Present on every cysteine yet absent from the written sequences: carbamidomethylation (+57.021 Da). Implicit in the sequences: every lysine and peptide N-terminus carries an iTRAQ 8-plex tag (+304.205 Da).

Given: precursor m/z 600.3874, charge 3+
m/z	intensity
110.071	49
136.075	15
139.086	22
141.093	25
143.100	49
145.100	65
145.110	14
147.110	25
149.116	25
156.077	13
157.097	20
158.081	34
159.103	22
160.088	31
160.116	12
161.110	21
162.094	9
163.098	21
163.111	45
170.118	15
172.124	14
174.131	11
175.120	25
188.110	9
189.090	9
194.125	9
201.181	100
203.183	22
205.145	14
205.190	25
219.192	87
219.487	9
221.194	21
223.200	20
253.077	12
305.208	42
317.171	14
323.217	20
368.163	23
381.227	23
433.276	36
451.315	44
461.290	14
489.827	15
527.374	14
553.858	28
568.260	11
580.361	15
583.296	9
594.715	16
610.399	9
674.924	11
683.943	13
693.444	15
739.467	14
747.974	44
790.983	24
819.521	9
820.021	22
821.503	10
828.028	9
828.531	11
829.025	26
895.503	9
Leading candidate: QKLQLEK 90%
Error: -2.3 ppm; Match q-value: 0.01; Precursor neutral mass: 1798.140 Da; Residues the ladder does not order: K2-L3
Explained peaks: b1 = 433.276, y1 = 451.315, b3(2+) = 489.827, b4(2+) = 553.858, y2 = 580.361, precursor-17(3+) = 594.715, b5(2+) = 610.399, b6(2+) = 674.924, y6(2+) = 683.943, y3 = 693.444, y4 = 821.503

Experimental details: The sample under study is from Penaeus vannamei. Sample conditions: material: hepatopancreas; treatment: white spot syndrome virus infection; time: 12 h post infection. Peptides were generated by digestion with trypsin. MS/MS acquired on Q Exactive HF.